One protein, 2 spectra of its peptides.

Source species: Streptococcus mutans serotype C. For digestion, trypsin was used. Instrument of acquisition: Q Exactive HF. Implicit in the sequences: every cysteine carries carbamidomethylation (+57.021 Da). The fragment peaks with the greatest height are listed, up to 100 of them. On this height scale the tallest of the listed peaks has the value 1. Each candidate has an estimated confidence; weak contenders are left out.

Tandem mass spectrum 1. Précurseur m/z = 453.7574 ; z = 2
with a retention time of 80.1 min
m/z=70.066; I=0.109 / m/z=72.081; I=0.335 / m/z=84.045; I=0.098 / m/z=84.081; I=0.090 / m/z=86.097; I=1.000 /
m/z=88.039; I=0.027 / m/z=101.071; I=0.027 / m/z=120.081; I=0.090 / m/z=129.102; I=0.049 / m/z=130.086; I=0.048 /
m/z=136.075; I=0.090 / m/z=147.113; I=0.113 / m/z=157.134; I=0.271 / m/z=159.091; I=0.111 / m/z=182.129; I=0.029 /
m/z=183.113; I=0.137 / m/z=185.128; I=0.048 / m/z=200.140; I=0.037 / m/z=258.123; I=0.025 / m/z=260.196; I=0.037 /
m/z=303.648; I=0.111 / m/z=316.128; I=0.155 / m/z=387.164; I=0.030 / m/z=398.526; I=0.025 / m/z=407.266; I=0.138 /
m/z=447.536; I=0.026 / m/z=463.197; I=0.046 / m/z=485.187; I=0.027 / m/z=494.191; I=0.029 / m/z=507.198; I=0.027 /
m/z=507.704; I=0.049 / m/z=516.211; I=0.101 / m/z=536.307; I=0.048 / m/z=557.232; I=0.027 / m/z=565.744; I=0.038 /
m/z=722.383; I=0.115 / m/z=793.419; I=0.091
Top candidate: LAWEFLK
P(correct): 0.99
Could also be: none
Fragment matches:
m/z 84.045: imm. E-H2O
m/z 84.081: imm. K-NH3
m/z 86.097: imm. L/I
m/z 120.081: imm. F
m/z 129.102: y1-H2O
m/z 130.086: y1-NH3
m/z 147.113: y1
m/z 157.134: a2
m/z 159.091: imm. W
m/z 185.128: b2
m/z 258.123: AW internal
m/z 260.196: y2
m/z 316.128: WE internal
m/z 387.164: AWE internal
m/z 407.266: y3
m/z 463.197: WEF internal
m/z 536.307: y4
m/z 722.383: y5
m/z 793.419: y6

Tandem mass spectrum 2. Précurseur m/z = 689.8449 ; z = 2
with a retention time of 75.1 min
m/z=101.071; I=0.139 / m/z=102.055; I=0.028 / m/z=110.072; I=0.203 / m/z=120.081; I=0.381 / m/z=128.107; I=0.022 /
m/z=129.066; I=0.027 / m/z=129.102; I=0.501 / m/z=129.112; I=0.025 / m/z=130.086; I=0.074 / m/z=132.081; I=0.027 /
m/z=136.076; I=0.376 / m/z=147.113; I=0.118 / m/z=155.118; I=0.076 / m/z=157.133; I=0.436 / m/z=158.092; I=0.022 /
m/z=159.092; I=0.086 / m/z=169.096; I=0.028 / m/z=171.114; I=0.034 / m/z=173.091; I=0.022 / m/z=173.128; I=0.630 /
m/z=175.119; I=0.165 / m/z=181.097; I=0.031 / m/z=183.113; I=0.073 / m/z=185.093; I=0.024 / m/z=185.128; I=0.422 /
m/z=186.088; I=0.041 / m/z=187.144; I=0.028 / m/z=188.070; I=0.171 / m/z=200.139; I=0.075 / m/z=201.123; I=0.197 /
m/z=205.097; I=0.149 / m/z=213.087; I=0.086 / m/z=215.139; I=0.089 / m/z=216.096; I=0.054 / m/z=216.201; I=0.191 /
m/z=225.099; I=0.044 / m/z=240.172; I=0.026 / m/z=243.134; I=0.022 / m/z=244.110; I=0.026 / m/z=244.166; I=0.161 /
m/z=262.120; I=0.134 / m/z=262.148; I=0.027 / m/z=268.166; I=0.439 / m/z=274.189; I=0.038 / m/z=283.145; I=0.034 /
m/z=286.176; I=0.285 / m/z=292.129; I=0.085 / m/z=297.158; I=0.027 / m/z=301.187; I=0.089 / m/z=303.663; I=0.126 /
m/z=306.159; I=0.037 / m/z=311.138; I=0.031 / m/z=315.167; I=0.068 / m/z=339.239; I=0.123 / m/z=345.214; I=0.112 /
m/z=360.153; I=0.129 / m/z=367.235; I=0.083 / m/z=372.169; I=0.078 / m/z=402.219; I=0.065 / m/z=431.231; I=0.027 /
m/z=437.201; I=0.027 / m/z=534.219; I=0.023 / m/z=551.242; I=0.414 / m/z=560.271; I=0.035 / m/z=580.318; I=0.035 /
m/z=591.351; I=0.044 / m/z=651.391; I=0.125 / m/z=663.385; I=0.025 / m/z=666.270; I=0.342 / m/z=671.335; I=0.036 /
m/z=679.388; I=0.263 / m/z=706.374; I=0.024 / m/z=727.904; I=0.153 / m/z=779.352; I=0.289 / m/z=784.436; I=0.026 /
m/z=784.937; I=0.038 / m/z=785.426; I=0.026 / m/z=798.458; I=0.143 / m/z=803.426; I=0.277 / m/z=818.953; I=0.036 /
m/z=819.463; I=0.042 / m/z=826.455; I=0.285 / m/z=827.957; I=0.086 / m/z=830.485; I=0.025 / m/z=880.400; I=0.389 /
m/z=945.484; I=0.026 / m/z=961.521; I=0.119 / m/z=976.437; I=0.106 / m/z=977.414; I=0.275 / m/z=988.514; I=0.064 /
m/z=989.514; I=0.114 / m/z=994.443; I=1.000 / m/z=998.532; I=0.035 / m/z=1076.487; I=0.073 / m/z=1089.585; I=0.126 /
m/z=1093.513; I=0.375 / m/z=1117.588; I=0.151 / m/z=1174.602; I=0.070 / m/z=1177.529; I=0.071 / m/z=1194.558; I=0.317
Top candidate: ALTVNTLDNMMR
P(correct): 0.99
Could also be: none
Fragment matches:
m/z 129.112: imm. R
m/z 157.133: a2
m/z 158.092: y1-NH3
m/z 173.128: TV-CO internal
m/z 175.119: y1
m/z 183.113: TV-H2O internal
m/z 185.128: b2
m/z 187.144: LT-CO internal
m/z 201.123: TV internal
m/z 215.139: LT internal
m/z 216.096: NT internal
m/z 268.166: b3-H2O
m/z 286.176: b3
m/z 297.158: TVN-H2O internal
m/z 306.159: y2
m/z 315.167: TVN internal
m/z 367.235: b4-H2O
m/z 437.201: y3
m/z 534.219: y4-NH3
m/z 551.242: y4
m/z 666.270: y5
m/z 779.352: y6
m/z 880.400: y7
m/z 976.437: y8-H2O
m/z 977.414: y8-NH3
m/z 994.443: y8
m/z 1076.487: y9-NH3
m/z 1093.513: y9
m/z 1177.529: y10-NH3
m/z 1194.558: y10

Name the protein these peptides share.
Extracellular solute-binding protein (IGS65_008825, A0AAX1K1Z1).

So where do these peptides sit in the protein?
LAWEFLK (327-333), ALTVNTLDNMMR (377-388).

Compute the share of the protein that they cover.
Sequence coverage is 4% (19 of 435 residues).